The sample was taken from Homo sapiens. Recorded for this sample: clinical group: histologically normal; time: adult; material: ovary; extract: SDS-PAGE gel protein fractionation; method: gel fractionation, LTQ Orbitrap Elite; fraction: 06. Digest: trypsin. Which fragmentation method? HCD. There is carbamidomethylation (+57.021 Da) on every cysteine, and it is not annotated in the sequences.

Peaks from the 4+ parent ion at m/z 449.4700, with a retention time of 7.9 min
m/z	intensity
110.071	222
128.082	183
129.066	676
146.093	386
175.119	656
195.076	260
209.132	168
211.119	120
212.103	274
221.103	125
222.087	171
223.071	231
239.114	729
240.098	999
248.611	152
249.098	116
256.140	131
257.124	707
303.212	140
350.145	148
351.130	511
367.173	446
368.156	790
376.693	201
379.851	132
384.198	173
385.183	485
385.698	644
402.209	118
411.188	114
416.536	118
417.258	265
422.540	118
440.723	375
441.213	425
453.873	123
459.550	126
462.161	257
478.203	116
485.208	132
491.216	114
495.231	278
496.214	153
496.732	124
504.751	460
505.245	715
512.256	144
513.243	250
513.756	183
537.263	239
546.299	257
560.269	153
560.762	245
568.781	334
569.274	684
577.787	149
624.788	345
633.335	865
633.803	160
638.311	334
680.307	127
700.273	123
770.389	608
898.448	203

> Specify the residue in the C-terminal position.
R, that is, arginine.

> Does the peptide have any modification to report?
None to report.

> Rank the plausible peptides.
QQQQQQQQHSENKR (99%)

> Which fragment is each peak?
[(110.071, "immonium H"), (175.119, "y1"), (209.132, "y3(2+)"), (239.114, "b2-H2O"), (240.098, "b2-NH3"), (257.124, "b2"), (303.212, "y2"), (367.173, "b3-H2O"), (368.156, "b3-NH3"), (376.693, "y6-H2O(2+)"), (385.183, "b3"), (385.698, "y6(2+)"), (417.258, "y3"), (440.723, "y7-H2O(2+)"), (441.213, "y7-NH3(2+)"), (495.231, "b4-H2O"), (496.214, "b4-NH3"), (504.751, "y8-H2O(2+)"), (505.245, "y8-NH3(2+)"), (513.243, "b4"), (513.756, "y8(2+)"), (546.299, "y4"), (568.781, "y9-H2O(2+)"), (569.274, "y9-NH3(2+)"), (577.787, "y9(2+)"), (633.335, "y5"), (770.389, "y6"), (898.448, "y7")]

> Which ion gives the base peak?
m/z 240.098 is due to b2-NH3, that is, the first 2 residues (QQ), charge 1+ after loss of ammonia.